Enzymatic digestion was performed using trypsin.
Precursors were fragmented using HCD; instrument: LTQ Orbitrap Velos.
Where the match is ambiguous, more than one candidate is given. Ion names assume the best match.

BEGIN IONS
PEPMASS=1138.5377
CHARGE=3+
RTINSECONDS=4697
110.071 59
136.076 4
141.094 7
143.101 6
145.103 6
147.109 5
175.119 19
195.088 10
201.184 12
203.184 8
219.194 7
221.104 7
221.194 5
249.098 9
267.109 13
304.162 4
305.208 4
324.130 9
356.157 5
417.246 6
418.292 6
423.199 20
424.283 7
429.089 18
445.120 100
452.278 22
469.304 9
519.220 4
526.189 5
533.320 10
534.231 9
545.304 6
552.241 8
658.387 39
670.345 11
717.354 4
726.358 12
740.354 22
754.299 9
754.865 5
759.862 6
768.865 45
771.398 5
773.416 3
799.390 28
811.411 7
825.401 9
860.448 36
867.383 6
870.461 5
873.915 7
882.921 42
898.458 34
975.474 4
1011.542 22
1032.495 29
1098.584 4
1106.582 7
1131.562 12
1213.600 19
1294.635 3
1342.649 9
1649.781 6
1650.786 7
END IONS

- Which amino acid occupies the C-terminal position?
  Arginine, symbol R.

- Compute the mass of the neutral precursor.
  3412.591 Da, where the mass equals 3 times (m/z − 1.00728).

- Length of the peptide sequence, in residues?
  Residues: 27.

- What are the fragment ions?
  immonium H 110.071; immonium Y 136.076; y1 175.119; HG internal 195.088; EH-H2O internal 249.098; EH internal 267.109; y2 304.162; whole tag 305.208; EHG internal 324.130; PSGN internal 356.157; y3 417.246; HGID internal 423.199; a1 424.283; b1 452.278; PSGNY internal 519.220; y4 545.304; y5 658.387; b2 670.345; b9^2+ 740.354; b10-H2O^2+ 759.862; b10^2+ 768.865; a3 771.398; y6 773.416; b3 799.390; b11^2+ 825.401; y7 860.448; a4 870.461; b12-H2O^2+ 873.915; b12^2+ 882.921; b4 898.458; y8 975.474; b5 1011.542; y9 1032.495; b6 1098.584; y10 1131.562; b7 1213.600; y11 1294.635; b8 1342.649

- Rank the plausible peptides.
  1. [+304.2054]-FW[+31.9898]EVISDEHGIDPSGNYVGDSDLQLER [90%]

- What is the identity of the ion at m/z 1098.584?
  The ion b6 accounts for m/z 1098.584: the first 6 residues (FWEVIS), charge 1+.

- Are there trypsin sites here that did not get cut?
  There are none.

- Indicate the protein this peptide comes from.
  Tubulin beta-3 chain (Tubb3, Q4QRB4, Rattus norvegicus), residues 20 to 46.